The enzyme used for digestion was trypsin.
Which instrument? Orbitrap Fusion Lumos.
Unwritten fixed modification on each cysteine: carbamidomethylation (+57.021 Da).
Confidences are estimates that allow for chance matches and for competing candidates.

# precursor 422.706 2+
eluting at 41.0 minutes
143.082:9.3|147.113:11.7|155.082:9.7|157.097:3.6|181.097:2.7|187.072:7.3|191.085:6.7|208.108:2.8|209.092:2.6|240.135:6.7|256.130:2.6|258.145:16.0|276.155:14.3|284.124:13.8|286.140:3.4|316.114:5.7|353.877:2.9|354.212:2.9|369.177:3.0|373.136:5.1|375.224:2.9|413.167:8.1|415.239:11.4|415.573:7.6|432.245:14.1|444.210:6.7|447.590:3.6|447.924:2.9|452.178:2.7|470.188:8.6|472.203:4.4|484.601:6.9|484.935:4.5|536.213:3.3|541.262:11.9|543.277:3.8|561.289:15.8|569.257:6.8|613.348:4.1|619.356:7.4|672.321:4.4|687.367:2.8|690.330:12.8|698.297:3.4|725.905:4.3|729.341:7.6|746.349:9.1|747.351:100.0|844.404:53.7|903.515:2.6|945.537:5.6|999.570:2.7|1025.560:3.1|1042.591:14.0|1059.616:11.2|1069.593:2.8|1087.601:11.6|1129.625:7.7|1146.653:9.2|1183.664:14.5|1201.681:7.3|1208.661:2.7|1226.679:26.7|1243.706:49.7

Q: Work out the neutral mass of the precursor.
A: 843.397 Da; that is (m/z − 1.00728) times 2.

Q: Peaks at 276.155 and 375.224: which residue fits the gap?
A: Gap of 99.069 observed, consistent with residue mass 99.068 for valine (V).

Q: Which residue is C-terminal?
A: It is lysine (K).

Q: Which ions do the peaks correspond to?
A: 147.113 (y1 +K), 276.155 (y2 +E), 375.224 (y3 +V), 432.245 (y4 +G), 561.289 (y5 +E), 690.330 (y6 +E), 747.351 (y7 +G), 155.082 (b2 +PG), 284.124 (b3 +E), 413.167 (b4 +E), 470.188 (b5 +G), 569.257 (b6 +V), 698.297 (b7 +E), 258.145 (y2-18), 543.277 (y5-18), 672.321 (y6-18), 729.341 (y7-18), 452.178 (b5-18), 256.130 (a3), 541.262 (a6), 844.404 (prec), 157.097 (int(GV)), 187.072 (int(GE)), 286.140 (int(EGV)), 316.114 (int(GEE)), 373.136 (int(GEEG))

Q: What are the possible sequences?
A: PGEEGVEK
How sure: 0.99

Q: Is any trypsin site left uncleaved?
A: No.

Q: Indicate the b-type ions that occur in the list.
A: b2, b3, b4, b5, b6 and b7.

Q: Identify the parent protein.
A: Uncharacterized protein (g.37811, A0A1B6FG72, Cuerna arida), residues 311 to 318 (other genes whose proteins hold it: 1).